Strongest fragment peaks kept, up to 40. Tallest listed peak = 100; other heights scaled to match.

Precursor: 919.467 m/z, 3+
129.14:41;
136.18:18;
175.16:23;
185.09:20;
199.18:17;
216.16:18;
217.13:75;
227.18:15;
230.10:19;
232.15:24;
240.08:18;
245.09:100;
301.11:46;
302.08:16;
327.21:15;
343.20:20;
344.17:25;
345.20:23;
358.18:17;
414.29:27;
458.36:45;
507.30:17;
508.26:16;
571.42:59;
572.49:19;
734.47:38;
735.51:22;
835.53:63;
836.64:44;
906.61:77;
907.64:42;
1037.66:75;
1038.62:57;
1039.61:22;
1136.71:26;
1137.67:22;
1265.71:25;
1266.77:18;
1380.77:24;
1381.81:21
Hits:
* DEINDALVSQKYDEVMATYILLGR, near certain
Theoretical neutral mass: 2755.3738 Da | Matched intensity: 70% | Bonds covered: 13 of 23 | Observed mass: 2755.379 Da
Explained peaks:
m/z 136.18: immonium Y
m/z 175.16: y1
m/z 217.13: a2
m/z 227.18: b2-H2O
m/z 232.15: y2
m/z 245.09: b2
m/z 327.21: y3-H2O
m/z 358.18: b3
m/z 458.36: y4
m/z 571.42: y5
m/z 572.49: y5 13C
m/z 734.47: y6
m/z 735.51: y6 13C
m/z 835.53: y7
m/z 906.61: y8
m/z 907.64: y8 13C
m/z 1037.66: y9
m/z 1038.62: y9 13C
m/z 1136.71: y10
m/z 1137.67: y10 13C
m/z 1265.71: y11
m/z 1266.77: y11 13C
m/z 1380.77: y12
m/z 1381.81: y12 13C

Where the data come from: Sample organism: Rattus norvegicus. Recorded for this sample: material: cortical neuron lysate; time: 7 days in vitro; extract: GST-14-3-3 epsilon pull-down. The peptides come from proteins digested with trypsin. The mass spectrometer was Orbitrap Fusion. The fragment scans are low resolution (about ±0.5 m/z).